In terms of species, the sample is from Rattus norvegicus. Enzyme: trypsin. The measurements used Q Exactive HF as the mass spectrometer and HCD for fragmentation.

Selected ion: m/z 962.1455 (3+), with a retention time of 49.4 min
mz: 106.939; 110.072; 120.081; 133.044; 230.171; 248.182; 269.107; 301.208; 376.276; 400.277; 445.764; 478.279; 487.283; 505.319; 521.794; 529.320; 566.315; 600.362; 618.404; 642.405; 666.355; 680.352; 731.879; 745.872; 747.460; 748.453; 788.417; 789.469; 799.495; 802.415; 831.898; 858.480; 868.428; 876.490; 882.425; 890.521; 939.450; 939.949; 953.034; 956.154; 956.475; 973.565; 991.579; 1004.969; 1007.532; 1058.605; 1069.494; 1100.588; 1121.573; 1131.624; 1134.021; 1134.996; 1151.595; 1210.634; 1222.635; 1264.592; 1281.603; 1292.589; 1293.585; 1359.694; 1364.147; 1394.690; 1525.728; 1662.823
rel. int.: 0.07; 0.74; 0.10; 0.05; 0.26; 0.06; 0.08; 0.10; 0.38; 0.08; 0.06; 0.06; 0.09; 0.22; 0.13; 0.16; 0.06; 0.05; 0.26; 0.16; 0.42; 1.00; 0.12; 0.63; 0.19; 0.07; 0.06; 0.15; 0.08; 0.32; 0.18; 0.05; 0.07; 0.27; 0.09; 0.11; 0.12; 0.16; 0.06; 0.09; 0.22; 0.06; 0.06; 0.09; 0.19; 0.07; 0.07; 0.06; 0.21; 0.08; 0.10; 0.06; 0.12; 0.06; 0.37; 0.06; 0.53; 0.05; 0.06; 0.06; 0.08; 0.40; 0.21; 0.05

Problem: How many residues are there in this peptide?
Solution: 20 amino acid residues.

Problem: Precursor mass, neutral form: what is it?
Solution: M = (m/z − 1.00728) × 3 = 2883.415 Da.

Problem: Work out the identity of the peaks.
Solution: 376.276 (y1), 505.319 (y2), 618.404 (y3), 876.490 (y5), 1007.532 (y6), 1121.573 (y7), 1281.603 (y8), 1394.690 (y9), 1525.728 (y10), 831.898 (y11++), 301.208 (b1), 400.277 (b2), 529.320 (b3), 642.405 (b4), 789.469 (b5), 890.521 (b6), 1151.595 (b8), 1222.635 (b9), 1359.694 (b10), 680.352 (b10++), 745.872 (b11++), 802.415 (b12++), 882.425 (b13++), 939.450 (b14++), 1004.969 (b15++), 1069.494 (b16++), 1134.021 (b17++), 858.480 (y5-H2O), 973.565 (b7-H2O), 956.475 (p-NH3+++), 269.107 (internal HM), 110.072 (imm H), 120.081 (imm F), 133.044 (imm C(cam)), 230.171 (intact tag), 939.949 (b14++ isotope)

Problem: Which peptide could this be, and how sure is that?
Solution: [+229.1629]-AVEIFTTC[+57.0215]AHMIC[+57.0215]NMEELEK[+229.1629] [confident]

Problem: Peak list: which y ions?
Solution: y1, y2, y3, y5, y6, y7, y8, y9, y10 and y11.

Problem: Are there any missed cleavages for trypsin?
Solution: No site was missed.

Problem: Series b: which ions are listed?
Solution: b1, b2, b3, b4, b5, b6, b8, b9, b10, b11, b12, b13, b14, b15, b16 and b17.

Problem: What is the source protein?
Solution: Importin 9 (Ipo9, D4A857), residues 211 to 230.